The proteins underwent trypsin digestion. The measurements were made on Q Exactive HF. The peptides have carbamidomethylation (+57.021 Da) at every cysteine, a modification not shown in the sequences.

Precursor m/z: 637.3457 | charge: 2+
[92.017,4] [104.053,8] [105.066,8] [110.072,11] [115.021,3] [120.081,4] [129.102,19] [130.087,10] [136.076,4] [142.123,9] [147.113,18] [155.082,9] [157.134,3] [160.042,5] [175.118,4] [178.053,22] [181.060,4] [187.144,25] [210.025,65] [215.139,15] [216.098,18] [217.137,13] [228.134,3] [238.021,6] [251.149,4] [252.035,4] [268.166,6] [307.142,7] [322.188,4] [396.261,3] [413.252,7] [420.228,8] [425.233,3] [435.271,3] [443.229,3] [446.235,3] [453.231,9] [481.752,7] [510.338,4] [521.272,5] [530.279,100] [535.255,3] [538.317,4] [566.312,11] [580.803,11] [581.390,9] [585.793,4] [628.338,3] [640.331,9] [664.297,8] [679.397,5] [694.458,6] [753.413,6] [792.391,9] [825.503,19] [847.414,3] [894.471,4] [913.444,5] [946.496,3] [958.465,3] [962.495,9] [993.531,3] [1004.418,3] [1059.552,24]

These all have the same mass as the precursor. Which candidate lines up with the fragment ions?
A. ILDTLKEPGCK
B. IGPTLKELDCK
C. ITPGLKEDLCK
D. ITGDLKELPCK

C; ITPGLKEDLCK.

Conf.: very high, 99%
Labelled peaks: y1-H2O (129.102), y1-NH3 (130.087), y1 (147.113), internal PG (155.082), a2 (187.144), b2 (215.139), internal PGL (268.166), y2 (307.142), internal PGLK (396.261), y3 (420.228), y8^2+ (481.752), y9-H2O^2+ (521.272), y9^2+ (530.279), y4 (535.255), y10^2+ (580.803), precursor-H2O^2+ (628.338), internal PGLKED (640.331), y5 (664.297), y6 (792.391), y8 (962.495), y9 (1059.552)